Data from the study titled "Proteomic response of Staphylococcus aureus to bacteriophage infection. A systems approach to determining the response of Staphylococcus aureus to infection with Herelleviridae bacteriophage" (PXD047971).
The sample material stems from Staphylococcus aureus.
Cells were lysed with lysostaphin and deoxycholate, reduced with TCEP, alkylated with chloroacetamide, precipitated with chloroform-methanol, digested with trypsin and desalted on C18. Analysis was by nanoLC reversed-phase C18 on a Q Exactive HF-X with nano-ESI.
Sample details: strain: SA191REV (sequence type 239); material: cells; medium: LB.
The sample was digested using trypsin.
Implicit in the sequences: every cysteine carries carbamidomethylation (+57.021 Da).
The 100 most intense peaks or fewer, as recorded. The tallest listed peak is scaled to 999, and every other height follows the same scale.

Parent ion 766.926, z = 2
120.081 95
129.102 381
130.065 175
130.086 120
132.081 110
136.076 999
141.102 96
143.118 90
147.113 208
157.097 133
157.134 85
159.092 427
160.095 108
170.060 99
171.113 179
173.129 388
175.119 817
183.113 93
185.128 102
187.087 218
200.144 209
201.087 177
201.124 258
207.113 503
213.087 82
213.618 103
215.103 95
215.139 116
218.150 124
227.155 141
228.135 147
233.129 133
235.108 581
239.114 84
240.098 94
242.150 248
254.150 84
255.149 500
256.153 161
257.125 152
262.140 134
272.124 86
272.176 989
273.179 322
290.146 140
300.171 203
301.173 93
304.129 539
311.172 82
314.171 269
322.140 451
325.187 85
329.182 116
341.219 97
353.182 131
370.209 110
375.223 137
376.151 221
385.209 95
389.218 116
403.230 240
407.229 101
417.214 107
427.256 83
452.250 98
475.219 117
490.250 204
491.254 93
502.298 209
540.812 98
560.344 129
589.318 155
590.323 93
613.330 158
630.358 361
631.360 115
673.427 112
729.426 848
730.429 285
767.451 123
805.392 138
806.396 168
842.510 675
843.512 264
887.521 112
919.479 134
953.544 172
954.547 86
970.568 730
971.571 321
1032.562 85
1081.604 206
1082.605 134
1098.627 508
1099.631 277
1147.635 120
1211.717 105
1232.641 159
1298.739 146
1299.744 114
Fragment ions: 175.119 y1 +R, 290.146 y2 +D, 403.230 y3 +L, 502.298 y4 +V, 630.358 y5 +Q, 729.426 y6 +V, 842.510 y7 +I, 970.568 y8 +Q, 1098.627 y9 +Q, 1211.717 y10 +L, 1298.739 y11 +S, 235.108 b2 +YA, 322.140 b3 +S, 613.330 y5-NH3, 953.544 y8-NH3, 1081.604 y9-NH3, 540.812 y9-H2O(2+), 304.129 b3-H2O, 417.214 b4-H2O, 207.113 a2, 173.129 internal-SL-CO, 183.113 internal-SL-H2O, 201.124 internal-SL, 228.135 internal-VQ, 242.150 internal-LQ, 257.125 internal-QQ, 311.172 internal-SLQ-H2O, 329.182 internal-SLQ, 341.219 internal-QIV, 370.209 internal-LQQ, 136.076 immonium Y, 631.360 y5 13C, 730.429 y6 13C, 843.512 y7 13C, 954.547 y8-NH3 13C, 971.571 y8 13C, 1082.605 y9-NH3 13C, 1099.631 y9 13C, 1299.744 y11 13C
Match: YASLQQIVQVLDR
Certainty: confident
Modifications: none | Elemental formula: C68H113N19O21 | Matched intensity: 55% | Cleavages seen: 11 of 12 | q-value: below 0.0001 | Order not fixed by the main ion series: Y1-A2